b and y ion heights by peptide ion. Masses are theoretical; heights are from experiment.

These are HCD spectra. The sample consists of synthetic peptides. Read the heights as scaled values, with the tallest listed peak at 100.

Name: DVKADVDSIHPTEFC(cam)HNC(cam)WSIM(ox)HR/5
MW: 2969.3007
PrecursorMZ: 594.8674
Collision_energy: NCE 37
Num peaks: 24
156.5926 9 y2++
175.1190 100 y1
215.1026 28 b2
230.1103 9 y3++
286.6523 6 y4++
312.1779 72 y2
414.2347 39 b4
459.2133 89 y3
529.2617 37 b5
540.7697 7 b10++
572.2973 36 y4
628.3301 18 b6
628.7742 13 y9++
630.9326 7 y14+++
655.9635 8 b17+++
659.3293 49 y5
704.3412 8 b13++
743.3570 14 b7
845.4087 22 y6
897.3689 12 y13++
943.4731 15 b9
945.8953 18 y14++
1005.4393 10 y7
1119.4823 9 y8

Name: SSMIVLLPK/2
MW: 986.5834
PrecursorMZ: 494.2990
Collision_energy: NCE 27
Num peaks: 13
147.1128 28 y1
175.0713 35 b2
244.1656 66 y2
306.1118 23 b3
357.2496 25 y3
407.2670 24 y7++
419.1959 16 b4
470.3337 22 y4
518.2643 12 b5
569.4021 100 y5
631.3484 17 b6
682.4861 99 y6
813.5267 56 y7

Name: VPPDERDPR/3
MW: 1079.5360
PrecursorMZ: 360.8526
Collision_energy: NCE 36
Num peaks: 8
175.1190 30 y1
197.1284 2 b2
272.1717 100 y2
336.6748 1 y5++
387.1987 1 y3
394.1883 1 y6++
442.7147 1 y7++
787.3693 1 y6

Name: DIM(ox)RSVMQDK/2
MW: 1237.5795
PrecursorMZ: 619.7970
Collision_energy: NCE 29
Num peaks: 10
147.1128 13 y1
262.1397 10 y2
390.1983 4 y3
521.2388 2 y4
562.2836 8 y9++
620.3073 100 y5
718.3552 5 b6
849.3958 7 b7
977.4543 9 b8
1092.4812 6 b9

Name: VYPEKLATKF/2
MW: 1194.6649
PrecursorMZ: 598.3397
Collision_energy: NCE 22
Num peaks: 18
166.0863 1 y1
263.1390 21 b2
294.1812 1 y2
360.1918 1 b3
395.2289 1 y3
466.2660 2 y4
467.2738 100 y8++
489.2344 1 b4
515.8002 2 b9++
548.8055 11 y9++
579.3501 1 y5
707.4450 1 y6
730.4134 1 b6
801.4505 1 b7
836.4876 1 y7
933.5404 48 y8
1030.5931 1 b9
1096.6038 1 y9

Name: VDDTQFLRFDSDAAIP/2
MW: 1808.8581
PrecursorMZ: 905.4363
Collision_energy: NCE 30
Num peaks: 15
116.0706 85 y1
215.1026 11 b2
229.1547 37 y2
330.1296 24 b3
431.1772 14 b4
619.2960 17 b10++
706.3043 56 b6
720.3255 84 b12++
755.8441 54 b13++
819.3883 17 b7
975.4894 23 b8
1237.5848 27 b10
1439.6438 19 b12
1581.7180 100 b14
1694.8020 24 b15

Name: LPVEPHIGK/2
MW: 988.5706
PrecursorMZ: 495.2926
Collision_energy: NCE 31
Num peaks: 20
147.1128 3 y1
204.1343 12 y2
211.1441 10 b2
276.1686 1 y5++
310.2125 2 b3
317.2183 9 y3
337.1870 2 b6++
390.2242 1 y7++
393.7291 1 b7++
422.2398 1 b8++
438.7505 100 y8++
439.2551 32 b4
454.2773 8 y4
551.3300 41 y5
673.3668 9 b6
680.3726 22 y6
779.4410 32 y7
786.4509 2 b7
843.4723 1 b8
876.4938 18 y8

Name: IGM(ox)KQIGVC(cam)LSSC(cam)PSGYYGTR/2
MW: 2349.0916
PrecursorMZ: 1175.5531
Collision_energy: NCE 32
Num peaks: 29
171.1128 5 b2
175.1190 10 y1
276.1666 3 y2
318.1482 16 b3
333.1881 10 y3
446.2432 12 b4
496.2514 15 y4
574.3018 34 b5
687.3858 24 b6
716.3362 10 y6
744.4073 5 b7
803.3682 5 y7
843.4757 10 b8
888.9058 2 y16++
900.4210 56 y8
1003.5063 4 b9
1016.9826 12 y18++
1060.4517 18 y9
1090.5002 2 y19++
1116.5905 4 b10
1119.0110 4 y20++
1147.4836 24 y10
1234.5157 41 y11
1347.5997 17 y12
1507.6304 60 y13
1606.6989 16 y14
1663.7203 100 y15
1776.8043 37 y16
1904.8629 15 y17

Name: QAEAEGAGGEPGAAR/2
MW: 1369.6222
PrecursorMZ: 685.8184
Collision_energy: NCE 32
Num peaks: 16
175.1190 9 y1
200.1030 19 b2
246.1561 3 y2
329.1456 26 b3
374.2146 4 y4
400.1827 16 b4
471.2674 55 y5
529.2253 8 b5
586.2467 7 b6
600.3100 5 y6
657.3315 21 y7
714.3529 63 y8
785.3900 28 y9
842.4115 100 y10
971.4541 57 y11
1042.4912 38 y12